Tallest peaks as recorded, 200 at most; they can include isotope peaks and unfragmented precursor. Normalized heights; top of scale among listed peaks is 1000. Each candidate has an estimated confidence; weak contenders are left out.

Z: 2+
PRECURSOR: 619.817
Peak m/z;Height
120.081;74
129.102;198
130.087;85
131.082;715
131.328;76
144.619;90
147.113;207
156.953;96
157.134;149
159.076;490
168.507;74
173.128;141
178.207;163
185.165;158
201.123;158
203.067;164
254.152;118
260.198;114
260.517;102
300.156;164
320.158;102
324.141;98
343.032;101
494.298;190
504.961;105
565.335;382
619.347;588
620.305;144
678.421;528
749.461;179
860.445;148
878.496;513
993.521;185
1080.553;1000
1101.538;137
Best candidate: SASDEALASFIK (99%)
Modifications: none
Elemental formula: C54H87N13O20
Calculated mass: 1237.6190 Da
Matched intensity: 63%
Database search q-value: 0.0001
Observed mass: 1237.619 Da
Peak assignments: y10 at 1080.55; a2 at 131.08; y6 at 678.42; y8 at 878.50; b2 at 159.08; y5 at 565.34; y1 at 147.11; y1-H2O at 129.10; y4 at 494.30; y9 at 993.52; y7 at 749.46; internal-SD at 203.07; y2 at 260.20; y1-NH3 at 130.09; Imm-F at 120.08

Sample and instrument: The study's record names Spodoptera frugiperda and Trichoplusia ni. Conditions of this sample: strain: High Five; material: cells; extract: tryptic peptides, high pH reversed-phase prefractionated; method: MaxQuant Andromeda peak list, HCD FTMS. Digest: trypsin. Fragments with a clear isotope pattern were recalculated as singly charged ions.